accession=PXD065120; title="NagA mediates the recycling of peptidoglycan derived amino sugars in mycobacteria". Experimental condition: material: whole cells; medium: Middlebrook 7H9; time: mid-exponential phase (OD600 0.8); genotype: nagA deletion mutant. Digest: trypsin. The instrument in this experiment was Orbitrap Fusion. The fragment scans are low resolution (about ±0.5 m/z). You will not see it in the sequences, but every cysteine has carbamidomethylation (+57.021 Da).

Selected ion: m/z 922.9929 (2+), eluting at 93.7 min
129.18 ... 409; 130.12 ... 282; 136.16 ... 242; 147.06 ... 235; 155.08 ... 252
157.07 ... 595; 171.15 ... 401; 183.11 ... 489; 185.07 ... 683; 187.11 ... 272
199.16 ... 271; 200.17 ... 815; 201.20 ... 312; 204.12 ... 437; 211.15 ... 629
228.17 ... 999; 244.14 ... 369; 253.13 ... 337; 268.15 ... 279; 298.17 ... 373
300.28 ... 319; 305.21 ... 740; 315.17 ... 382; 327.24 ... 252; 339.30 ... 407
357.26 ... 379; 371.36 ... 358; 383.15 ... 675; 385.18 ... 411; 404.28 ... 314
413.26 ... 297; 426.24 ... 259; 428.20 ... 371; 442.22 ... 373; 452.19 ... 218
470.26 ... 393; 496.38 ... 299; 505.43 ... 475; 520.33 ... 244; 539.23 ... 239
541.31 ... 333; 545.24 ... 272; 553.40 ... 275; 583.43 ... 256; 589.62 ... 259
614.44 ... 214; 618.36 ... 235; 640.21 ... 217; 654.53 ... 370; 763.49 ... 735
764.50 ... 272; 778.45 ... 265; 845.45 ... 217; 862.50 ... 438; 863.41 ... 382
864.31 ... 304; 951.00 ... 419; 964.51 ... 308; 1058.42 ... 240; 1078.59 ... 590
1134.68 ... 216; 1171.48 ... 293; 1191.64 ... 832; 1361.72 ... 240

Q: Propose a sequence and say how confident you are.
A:
* ALLDAGLLNGECLTVTGK (0.99)

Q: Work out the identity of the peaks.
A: 147.06 y1, 204.12 y2, 305.21 y3, 404.28 y4, 505.43 y5, 618.36 y6, 778.45 y7, 964.51 y9, 1078.59 y10, 1191.64 y11, 1361.72 y13, 185.07 b2, 298.17 b3, 413.26 b4, 541.31 b6, 654.53 b7, 129.18 y1-H2O, 187.11 y2-NH3, 157.07 a2

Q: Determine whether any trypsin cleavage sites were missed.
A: None were missed.

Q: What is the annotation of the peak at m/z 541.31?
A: Peak m/z 541.31 -> b6: the first 6 residues (ALLDAG), charge 1+.